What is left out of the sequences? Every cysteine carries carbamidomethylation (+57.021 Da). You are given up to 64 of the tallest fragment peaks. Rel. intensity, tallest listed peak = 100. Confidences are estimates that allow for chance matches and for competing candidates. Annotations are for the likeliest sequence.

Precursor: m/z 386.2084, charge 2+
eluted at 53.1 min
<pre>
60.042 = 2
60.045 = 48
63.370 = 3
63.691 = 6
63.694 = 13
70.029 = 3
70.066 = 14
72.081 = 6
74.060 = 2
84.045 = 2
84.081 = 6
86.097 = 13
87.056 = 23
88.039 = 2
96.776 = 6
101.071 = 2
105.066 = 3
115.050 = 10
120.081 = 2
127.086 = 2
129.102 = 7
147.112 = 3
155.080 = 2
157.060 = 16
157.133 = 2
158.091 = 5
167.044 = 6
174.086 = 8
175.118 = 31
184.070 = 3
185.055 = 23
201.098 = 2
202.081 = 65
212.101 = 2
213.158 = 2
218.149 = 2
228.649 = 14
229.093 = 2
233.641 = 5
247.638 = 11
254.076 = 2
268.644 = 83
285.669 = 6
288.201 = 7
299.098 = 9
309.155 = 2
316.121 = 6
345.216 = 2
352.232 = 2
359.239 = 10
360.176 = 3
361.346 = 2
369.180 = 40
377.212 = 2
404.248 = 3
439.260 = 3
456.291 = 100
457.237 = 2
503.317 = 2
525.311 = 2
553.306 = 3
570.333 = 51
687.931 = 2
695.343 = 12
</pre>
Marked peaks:
- y1 +R, 175.118
- y2 +L, 288.201
- y3 +A, 359.239
- y4 +P, 456.291
- y4^2, 228.649
- y5 +N, 570.333
- y5^2, 285.669
- b2 +SN, 202.081
- b3 +N, 316.121
- y1-NH3, 158.091
- y4-NH3, 439.260
- y5-NH3, 553.306
- b2-H2O, 184.070
- b2-NH3, 185.055
- b3-NH3, 299.098
- a1, 60.045
- a2, 174.086
- int(NN-CO), 201.098
- int(NP), 212.101
- int(NN), 229.093
- immonium P, 70.066
- immonium L/I, 86.097
- immonium N, 87.056
Likeliest peptide: SNNPALR (almost certain)
Modifications: none | Molecular formula: C31H54N12O11 | Calculated mass: 770.4035 Da | Precursor error: -1.6 ppm | Bonds covered: 5 of 6 | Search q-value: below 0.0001 | Measured neutral mass: 770.402 Da

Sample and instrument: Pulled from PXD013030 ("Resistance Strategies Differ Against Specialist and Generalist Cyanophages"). The sample: organism: Synechococcus; treatment: cyanophage infection. Proteolysis: trypsin. Acquisition details: instrument Q Exactive, fragmentation HCD.